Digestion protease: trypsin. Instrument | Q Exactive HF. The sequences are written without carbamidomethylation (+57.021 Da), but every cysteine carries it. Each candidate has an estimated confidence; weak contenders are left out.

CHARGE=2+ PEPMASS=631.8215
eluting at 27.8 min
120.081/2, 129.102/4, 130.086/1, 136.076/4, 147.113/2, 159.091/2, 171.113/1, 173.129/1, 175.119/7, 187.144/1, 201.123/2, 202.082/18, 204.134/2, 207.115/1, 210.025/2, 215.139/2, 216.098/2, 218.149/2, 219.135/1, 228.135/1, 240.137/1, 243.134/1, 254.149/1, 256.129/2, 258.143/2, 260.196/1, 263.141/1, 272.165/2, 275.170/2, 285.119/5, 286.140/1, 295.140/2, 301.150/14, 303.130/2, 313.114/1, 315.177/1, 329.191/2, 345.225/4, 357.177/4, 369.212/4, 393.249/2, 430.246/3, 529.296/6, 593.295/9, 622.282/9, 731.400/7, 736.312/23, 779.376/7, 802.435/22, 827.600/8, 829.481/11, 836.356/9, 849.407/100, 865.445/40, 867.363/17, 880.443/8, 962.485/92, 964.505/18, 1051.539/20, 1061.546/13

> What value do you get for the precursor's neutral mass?
The value is 1261.628 Da, the product of (m/z − 1.00728) and 2.

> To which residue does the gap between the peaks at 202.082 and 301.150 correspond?
A difference of 99.068 is observed; it matches valine (V), residue mass 99.068.

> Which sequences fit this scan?
SNVIINCVGMR, very strong

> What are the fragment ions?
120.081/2 [n/a], 129.102/4 [n/a], 130.086/1 [n/a], 136.076/4 [n/a], 147.113/2 [n/a], 159.091/2 [n/a], 171.113/1 [n/a], 173.129/1 [n/a], 175.119/7 [y1], 187.144/1 [n/a], 201.123/2 [n/a], 202.082/18 [b2], 204.134/2 [n/a], 207.115/1 [n/a], 210.025/2 [n/a], 215.139/2 [n/a], 216.098/2 [n/a], 218.149/2 [n/a], 219.135/1 [n/a], 228.135/1 [internal IN], 240.137/1 [n/a], 243.134/1 [n/a], 254.149/1 [n/a], 256.129/2 [n/a], 258.143/2 [n/a], 260.196/1 [n/a], 263.141/1 [n/a], 272.165/2 [n/a], 275.170/2 [n/a], 285.119/5 [n/a], 286.140/1 [n/a], 295.140/2 [n/a], 301.150/14 [b3], 303.130/2 [y5-NH3²⁺], 313.114/1 [n/a], 315.177/1 [n/a], 329.191/2 [n/a], 345.225/4 [n/a], 357.177/4 [n/a], 369.212/4 [n/a], 393.249/2 [n/a], 430.246/3 [n/a], 529.296/6 [n/a], 593.295/9 [n/a], 622.282/9 [y5], 731.400/7 [n/a], 736.312/23 [y6], 779.376/7 [n/a], 802.435/22 [n/a], 827.600/8 [n/a], 829.481/11 [n/a], 836.356/9 [n/a], 849.407/100 [y7], 865.445/40 [n/a], 867.363/17 [n/a], 880.443/8 [n/a], 962.485/92 [y8], 964.505/18 [n/a], 1051.539/20 [n/a], 1061.546/13 [y9]

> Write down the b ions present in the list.
b2 and b3.

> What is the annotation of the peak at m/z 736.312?
That peak, m/z 736.312, is y6: the last 6 residues (NCVGMR), charge 1+.